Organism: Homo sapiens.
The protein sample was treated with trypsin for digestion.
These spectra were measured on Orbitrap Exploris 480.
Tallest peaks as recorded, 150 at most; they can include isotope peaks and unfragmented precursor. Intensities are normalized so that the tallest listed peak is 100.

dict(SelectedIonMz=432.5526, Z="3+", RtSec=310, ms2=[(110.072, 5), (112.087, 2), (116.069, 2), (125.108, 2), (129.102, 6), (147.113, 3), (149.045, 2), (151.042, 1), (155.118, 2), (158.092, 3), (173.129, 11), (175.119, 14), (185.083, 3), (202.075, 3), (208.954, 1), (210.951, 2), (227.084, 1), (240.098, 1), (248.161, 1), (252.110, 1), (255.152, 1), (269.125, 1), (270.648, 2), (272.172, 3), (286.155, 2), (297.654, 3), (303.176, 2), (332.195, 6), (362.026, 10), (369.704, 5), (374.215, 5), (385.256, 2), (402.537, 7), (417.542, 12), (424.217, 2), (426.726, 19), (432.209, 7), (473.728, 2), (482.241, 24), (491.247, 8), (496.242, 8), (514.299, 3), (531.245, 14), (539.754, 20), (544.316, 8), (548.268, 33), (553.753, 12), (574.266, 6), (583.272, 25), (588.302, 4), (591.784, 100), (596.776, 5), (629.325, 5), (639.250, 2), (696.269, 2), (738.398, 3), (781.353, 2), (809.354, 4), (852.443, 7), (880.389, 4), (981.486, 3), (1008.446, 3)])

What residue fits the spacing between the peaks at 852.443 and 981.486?
Gap of 129.043 observed, consistent with residue mass 129.043 for glutamate (E).

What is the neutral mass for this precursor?
From (m/z − 1.00728) × 3 we get 1294.636 Da.

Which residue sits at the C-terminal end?
Residue: arginine (R).

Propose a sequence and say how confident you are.
1. LSNENH(cam)GIAQR: strong

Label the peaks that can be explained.
591.784 (y10++), 548.268 (y9++), 583.272 (y10-NH3++), 482.241 (y8-H2O++), 539.754 (y9-NH3++), 426.726 (y7++), 175.119 (y1), 173.129 (a2), 544.316 (y5), 491.247 (y8++), 852.443 (y7), 374.215 (y3), 369.704 (y6++), 110.072 (imm(H)), 809.354 (b7), 738.398 (y6), 981.486 (y8), 158.092 (y1-NH3), 781.353 (a7), 303.176 (y2), 112.087 (imm(R-NH3)), 252.110 (internal-H(cam)G)

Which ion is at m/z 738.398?
The m/z 738.398 peak is y6, meaning the last 6 residues (HGIAQR), charge 1+.